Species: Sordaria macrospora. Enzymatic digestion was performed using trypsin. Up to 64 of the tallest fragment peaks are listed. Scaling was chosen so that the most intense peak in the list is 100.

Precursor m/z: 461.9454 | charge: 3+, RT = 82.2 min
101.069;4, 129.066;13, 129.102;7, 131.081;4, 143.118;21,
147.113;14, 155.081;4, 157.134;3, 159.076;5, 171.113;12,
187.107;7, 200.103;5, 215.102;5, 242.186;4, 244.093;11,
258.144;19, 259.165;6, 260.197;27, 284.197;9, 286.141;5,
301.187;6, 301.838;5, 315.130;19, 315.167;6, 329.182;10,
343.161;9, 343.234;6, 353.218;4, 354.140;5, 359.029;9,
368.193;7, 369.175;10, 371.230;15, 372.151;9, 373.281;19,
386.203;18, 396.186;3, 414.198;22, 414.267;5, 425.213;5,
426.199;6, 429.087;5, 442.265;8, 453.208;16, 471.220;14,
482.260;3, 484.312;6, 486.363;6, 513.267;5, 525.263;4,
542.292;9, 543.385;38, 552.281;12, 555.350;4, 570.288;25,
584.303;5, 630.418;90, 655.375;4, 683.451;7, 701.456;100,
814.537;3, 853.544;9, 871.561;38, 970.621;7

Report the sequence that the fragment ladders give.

The precursor, m/z 461.9454 with charge state 3+, has neutral mass 1382.814 Da.

The y-ion series, read from the C-terminus, with a start of 19.018 (water plus a proton):
y1 147.113: +128.095 = K
y2 260.197: +113.084 = L/I
y3 373.281: +113.084 = L/I
y4 486.363: +113.082 = L/I
y5 543.385: +57.022 = G
y6 630.418: +87.033 = S
y7 701.456: +71.038 = A
y8 814.537: +113.081 = L/I
y9 871.561: +57.024 = G
y10 970.621: +99.060 = V
Last y ion to MH+: 413.20 = an unresolved gap

Start at 1.007 (a proton) and follow the b series from the N-terminus:
b(n) 129.066: +128.059 = a gap that could be Q, or A + G
b(n) 200.103: +71.037 = A
b(n) 315.130: +115.027 = D
b(n) 414.198: +99.068 = V
b(n) 513.267: +99.069 = V
b(n) 570.288: +57.021 = G

These steps get as far as [128.059 Da]ADVVGLASGLLLK, leaving the gaps open. L stands for leucine or isoleucine, which have the same mass.

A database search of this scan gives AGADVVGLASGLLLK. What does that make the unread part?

Gap 128.059 -> AG (128.059)
The whole peptide comes to 1382.813 Da, against 1382.814 measured.

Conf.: very high
Peak identities: 101.069 a(2), 129.066 b(2), 129.102 y(1)-H2O, 131.081 int(AS-CO), 143.118 int(GL-CO), 147.113 y(1), 159.076 int(AS), 171.113 int(GL), 187.107 int(DV-CO), 200.103 b(3), 215.102 int(DV), 242.186 y(2)-H2O, 244.093 int(GAD), 258.144 int(SGL), 260.197 y(2), 284.197 int(GLL), 286.141 int(ADV), 315.130 b(4), 329.182 int(GLAS), 343.161 int(GADV), 371.230 int(SGLL), 373.281 y(3), 386.203 a(5), 396.186 b(5)-H2O, 414.198 b(5), 486.363 y(4), 513.267 b(6), 542.292 a(7), 543.385 y(5), 552.281 b(7)-H2O, 570.288 b(7), 630.418 y(6), 683.451 y(7)-H2O, 701.456 y(7), 814.537 y(8), 853.544 y(9)-H2O, 871.561 y(9), 970.621 y(10)